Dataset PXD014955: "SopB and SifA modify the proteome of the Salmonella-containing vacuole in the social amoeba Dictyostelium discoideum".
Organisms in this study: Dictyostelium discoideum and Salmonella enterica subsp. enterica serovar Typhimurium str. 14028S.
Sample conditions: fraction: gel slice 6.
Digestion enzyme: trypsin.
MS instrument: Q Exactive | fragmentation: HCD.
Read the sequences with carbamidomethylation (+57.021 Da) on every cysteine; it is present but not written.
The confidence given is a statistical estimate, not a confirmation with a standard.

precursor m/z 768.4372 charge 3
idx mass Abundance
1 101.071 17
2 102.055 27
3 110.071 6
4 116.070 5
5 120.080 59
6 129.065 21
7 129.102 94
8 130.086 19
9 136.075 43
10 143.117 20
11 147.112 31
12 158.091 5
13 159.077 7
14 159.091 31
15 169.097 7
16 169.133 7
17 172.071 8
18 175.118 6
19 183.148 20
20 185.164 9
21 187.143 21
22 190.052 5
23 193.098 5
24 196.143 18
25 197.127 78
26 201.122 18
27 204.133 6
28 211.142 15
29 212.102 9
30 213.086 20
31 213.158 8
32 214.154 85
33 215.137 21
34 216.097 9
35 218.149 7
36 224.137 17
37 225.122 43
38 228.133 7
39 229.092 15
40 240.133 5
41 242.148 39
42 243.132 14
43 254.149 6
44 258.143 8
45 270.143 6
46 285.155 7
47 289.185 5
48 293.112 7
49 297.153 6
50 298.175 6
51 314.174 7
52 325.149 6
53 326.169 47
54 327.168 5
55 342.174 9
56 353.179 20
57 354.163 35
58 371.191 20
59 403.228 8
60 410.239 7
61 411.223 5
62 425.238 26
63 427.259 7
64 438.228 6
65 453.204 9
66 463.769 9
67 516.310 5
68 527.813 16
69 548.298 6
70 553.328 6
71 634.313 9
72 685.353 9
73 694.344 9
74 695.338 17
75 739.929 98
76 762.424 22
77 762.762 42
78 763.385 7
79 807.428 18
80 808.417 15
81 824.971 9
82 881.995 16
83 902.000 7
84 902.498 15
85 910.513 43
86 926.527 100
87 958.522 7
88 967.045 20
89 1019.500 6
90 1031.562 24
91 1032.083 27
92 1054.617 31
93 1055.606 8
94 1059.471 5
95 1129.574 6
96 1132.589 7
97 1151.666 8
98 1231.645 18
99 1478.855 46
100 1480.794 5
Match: QIELGNGLPDLVKPAEIINAAK - 0.99
Mods: none
Theoretical neutral mass: 2302.2896 Da
Precursor mass error: +0.1 ppm
Matched intensity: 70%
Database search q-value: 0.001
Protein match: Probable cycloartenol-C-24-methyltransferase 1 (smt1, Q54I98)
Protein positions: 236-257
Neutral mass: 2302.290 Da
Assigned peaks:
a1	101.071
Imm-E	102.055
y1-H2O	129.102
y1-NH3	130.086
y1	147.112
internal-PA	169.097
internal-GN	172.071
internal-LP-CO	183.148
internal-LV-CO	185.164
y2-NH3	201.122
internal-LP	211.142
internal-PD	213.086
internal-LV	213.158
a2	214.154
internal-IE-CO	215.137
y2	218.149
b2-H2O	224.137
b2-NH3	225.122
internal-IN	228.133
internal-GNG	229.092
b2	242.148
internal-IE	243.132
internal-LGN	285.155
y3	289.185
internal-LPD	326.169
internal-LGNG	342.174
b3-H2O	353.179
b3-NH3	354.163
b3	371.191
y4	403.228
internal-PAEI	411.223
internal-PDLV	425.238
y9^2+	463.769
y5	516.310
y10^2+	527.813
internal-PDLVK	553.328
b7-H2O	694.344
b7-NH3	695.338
y14^2+	739.929
p-H2O^3+	762.424
p-NH3^3+	762.762
b8-H2O	807.428
b8-NH3	808.417
y16^2+	824.971
y17^2+	881.995
y18-NH3^2+	902.000
y18-NH3^2+ isotope	902.498
y18^2+	910.513
y9	926.527
y19^2+	967.045
b10-H2O	1019.500
y20^2+	1031.562
y10	1054.617
b11-H2O	1132.589
y14	1478.855